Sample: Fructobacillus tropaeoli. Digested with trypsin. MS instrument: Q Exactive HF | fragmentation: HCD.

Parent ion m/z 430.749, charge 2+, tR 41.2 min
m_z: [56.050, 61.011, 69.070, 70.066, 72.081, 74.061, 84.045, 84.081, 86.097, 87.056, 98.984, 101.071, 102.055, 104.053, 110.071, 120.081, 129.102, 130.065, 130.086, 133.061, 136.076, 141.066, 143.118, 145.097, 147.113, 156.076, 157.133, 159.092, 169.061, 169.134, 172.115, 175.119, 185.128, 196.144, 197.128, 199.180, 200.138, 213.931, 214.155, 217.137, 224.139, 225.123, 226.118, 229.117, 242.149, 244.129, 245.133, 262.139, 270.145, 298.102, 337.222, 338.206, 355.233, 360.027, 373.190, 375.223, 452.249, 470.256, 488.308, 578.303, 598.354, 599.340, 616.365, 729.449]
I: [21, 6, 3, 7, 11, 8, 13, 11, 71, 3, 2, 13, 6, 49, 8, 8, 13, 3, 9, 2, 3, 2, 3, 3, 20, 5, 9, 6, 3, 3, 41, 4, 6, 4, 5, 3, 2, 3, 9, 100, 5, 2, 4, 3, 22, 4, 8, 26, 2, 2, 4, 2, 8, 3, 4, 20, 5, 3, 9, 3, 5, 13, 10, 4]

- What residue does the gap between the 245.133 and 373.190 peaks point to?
  Gap 128.057: glutamine (Q), residue mass 128.059.

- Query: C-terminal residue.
  Lysine (K)

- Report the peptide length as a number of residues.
  Peptide length = 7 residues.

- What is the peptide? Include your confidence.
  MIQIIDK
Probability: 0.99

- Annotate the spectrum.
  217.137 (a(2)), 86.097 (imm. L/I), 104.053 (imm. M), 262.139 (y(2)), 242.149 (internal IQ), 375.223 (y(3)), 147.113 (y(1)), 129.102 (y(1)-H2O), 84.045 (imm. Q-NH3), 101.071 (imm. Q), 599.340 (y(5)-NH3), 84.081 (imm. K-NH3), 616.365 (y(5)), 130.086 (y(1)-NH3), 488.308 (y(4)), 214.155 (internal IQ-CO), 355.233 (internal IQI), 245.133 (b(2)), 598.354 (y(5)-H2O), 373.190 (b(3)), 244.129 (y(2)-H2O), 729.449 (y(6)), 229.117 (internal ID), 470.256 (internal QIID)

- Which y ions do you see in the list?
  y1, y2, y3, y4, y5 and y6.

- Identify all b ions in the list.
  b2 and b3.

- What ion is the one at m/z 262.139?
  Peak at m/z 262.139, assigned y(2): the last 2 residues (DK), charge 1+.